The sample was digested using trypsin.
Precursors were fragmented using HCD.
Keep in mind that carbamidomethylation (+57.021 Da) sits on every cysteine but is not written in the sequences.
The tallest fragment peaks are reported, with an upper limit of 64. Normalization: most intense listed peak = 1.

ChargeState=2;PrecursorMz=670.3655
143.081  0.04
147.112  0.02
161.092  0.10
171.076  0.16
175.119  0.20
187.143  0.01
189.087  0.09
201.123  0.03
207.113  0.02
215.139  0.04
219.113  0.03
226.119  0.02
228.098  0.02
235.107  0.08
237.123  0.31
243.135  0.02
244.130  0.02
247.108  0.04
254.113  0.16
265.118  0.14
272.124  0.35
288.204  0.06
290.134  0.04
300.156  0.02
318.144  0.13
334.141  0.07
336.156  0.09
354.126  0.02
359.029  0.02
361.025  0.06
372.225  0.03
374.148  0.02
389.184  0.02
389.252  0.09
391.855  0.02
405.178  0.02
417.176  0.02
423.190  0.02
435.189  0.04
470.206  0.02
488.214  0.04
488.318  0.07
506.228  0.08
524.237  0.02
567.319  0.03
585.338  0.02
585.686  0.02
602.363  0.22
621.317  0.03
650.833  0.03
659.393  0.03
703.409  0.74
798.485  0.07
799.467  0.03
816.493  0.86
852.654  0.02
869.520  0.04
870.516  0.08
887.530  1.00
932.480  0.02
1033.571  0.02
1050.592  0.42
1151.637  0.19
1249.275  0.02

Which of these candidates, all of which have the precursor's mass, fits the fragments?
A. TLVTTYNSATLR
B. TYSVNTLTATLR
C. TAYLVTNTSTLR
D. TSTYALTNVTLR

Select D (TSTYALTNVTLR). The b and y ion matches total 4 for A, 4 for B, 4 for C and 13 for D.

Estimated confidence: 99%
What each peak is: 887.530 -> y_8, 816.493 -> y_7, 703.409 -> y_6, 1050.592 -> y_9, 272.124 -> b_3-H2O, 237.123 -> int. TY-CO, 602.363 -> y_5, 175.119 -> y_1, 1151.637 -> y_10, 171.076 -> b_2-H2O, 265.118 -> int. TY, 318.144 -> int. TYA-H2O, 161.092 -> a_2, 189.087 -> b_2, 336.156 -> int. TYA, 389.252 -> y_3, 506.228 -> b_5-H2O, 235.107 -> int. YA, 488.318 -> y_4, 798.485 -> y_7-H2O, 288.204 -> y_2, 290.134 -> b_3, 215.139 -> int. LT, 869.520 -> y_8-H2O, 247.108 -> int. TY-H2O, 435.189 -> b_4-H2O, 799.467 -> y_7-NH3, 201.123 -> int. VT, 372.225 -> y_3-NH3, 567.319 -> y_10-H2O²⁺, 1033.571 -> y_9-NH3, 524.237 -> b_5, 585.338 -> y_5-NH3, 207.113 -> int. YA-CO, 423.190 -> int. STYA, 187.143 -> int. LT-CO